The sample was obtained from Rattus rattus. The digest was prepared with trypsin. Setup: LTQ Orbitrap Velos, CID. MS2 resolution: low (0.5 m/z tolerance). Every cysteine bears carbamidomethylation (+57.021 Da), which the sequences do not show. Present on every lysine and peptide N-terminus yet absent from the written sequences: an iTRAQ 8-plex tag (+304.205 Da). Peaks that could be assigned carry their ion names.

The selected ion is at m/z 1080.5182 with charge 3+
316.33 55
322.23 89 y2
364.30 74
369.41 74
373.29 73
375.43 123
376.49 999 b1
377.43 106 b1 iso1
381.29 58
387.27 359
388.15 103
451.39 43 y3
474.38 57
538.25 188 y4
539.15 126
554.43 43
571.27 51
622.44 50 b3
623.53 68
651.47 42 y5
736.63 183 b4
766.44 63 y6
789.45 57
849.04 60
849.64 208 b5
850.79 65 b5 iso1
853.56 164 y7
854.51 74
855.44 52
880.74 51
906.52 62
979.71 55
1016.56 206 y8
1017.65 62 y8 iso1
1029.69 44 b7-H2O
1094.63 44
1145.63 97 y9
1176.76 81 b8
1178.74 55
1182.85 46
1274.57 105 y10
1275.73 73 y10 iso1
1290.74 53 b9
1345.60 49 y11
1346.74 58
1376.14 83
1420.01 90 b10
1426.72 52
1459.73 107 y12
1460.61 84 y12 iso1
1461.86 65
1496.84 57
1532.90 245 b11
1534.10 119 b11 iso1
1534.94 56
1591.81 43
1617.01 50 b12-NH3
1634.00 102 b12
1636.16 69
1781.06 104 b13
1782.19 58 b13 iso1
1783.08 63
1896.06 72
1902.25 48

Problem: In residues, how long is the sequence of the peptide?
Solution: It contains 25 residues.

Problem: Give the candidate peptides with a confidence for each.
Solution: AFVNLPTENELTFNAEEYSDISEM[Oxidation]R
Est. probability: 99%